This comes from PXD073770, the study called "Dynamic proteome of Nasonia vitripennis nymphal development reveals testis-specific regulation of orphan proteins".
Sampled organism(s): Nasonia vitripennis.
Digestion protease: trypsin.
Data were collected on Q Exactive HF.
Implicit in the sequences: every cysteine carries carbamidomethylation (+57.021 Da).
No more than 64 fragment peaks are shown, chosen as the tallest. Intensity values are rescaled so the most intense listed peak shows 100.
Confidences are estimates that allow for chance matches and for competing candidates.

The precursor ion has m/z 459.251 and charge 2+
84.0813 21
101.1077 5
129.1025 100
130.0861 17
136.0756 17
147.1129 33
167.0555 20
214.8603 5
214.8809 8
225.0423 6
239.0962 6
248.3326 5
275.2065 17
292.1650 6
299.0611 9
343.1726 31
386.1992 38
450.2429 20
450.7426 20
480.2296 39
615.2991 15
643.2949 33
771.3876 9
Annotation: y1 +K at 147.1129, y2 +K at 275.2065, b3 +RAD at 343.1726, b4 +H at 480.2296, b5 +Y at 643.2949, b6 +K at 771.3876, b6++ at 386.1992, y1-H2O at 129.1025, y1-NH3 at 130.0861, a5 at 615.2991, precursor-H2O++ at 450.2429, precursor-NH3++ at 450.7426, internal-YK at 292.1650, immonium K-NH3 at 84.0813, immonium K at 101.1077, immonium Y at 136.0756
Assignment: RADHYKK
Probability: 90%
Mods: none | Calculated monoisotopic mass: 916.4879 Da | Bond coverage: 4 of 6 | From protein: Large ribosomal subunit protein uL30 (100122272, A0A7M7QV56) | Position in protein: 60-66